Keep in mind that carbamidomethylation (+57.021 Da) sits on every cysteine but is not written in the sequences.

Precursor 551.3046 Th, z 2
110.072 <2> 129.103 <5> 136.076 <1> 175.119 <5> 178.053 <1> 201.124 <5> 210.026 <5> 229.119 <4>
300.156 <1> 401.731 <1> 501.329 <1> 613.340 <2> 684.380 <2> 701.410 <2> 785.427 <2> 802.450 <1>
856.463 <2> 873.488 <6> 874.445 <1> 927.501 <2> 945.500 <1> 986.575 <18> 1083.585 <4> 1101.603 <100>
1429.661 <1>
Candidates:
  DLATAEAVRR (confident, 99%)
Elemental formula: C45H80N16O16
Monoisotopic mass: 1100.5938 Da
Bonds covered: 6 of 9
Precursor neutral mass: 1100.595 Da
Order taken from the database: A5-E6, A7-R9
Peak assignments: y1 = 175.119 | a2 = 201.124 | b2 = 229.119 | b3 = 300.156 | y7^2 = 401.731 | y4 = 501.329 | y5-NH3 = 613.340 | y6-NH3 = 684.380 | y6 = 701.410 | y7-NH3 = 785.427 | y7 = 802.450 | y8-NH3 = 856.463 | y8 = 873.488 | b9 = 927.501 | y9 = 986.575 | precursor = 1101.603

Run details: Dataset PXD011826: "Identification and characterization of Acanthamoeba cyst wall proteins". The sample was obtained from Acanthamoeba castellanii str. Neff. Proteomic identification of cyst wall proteins of Acanthamoeba castellanii from purified mature cyst walls. Biological replicates were digested in solution or in gel with trypsin or chymotrypsin and analysed by LC-MS/MS to identify lectin families. Experimental condition: strain: Neff; material: purified mature cyst walls. Protein cleavage by trypsin.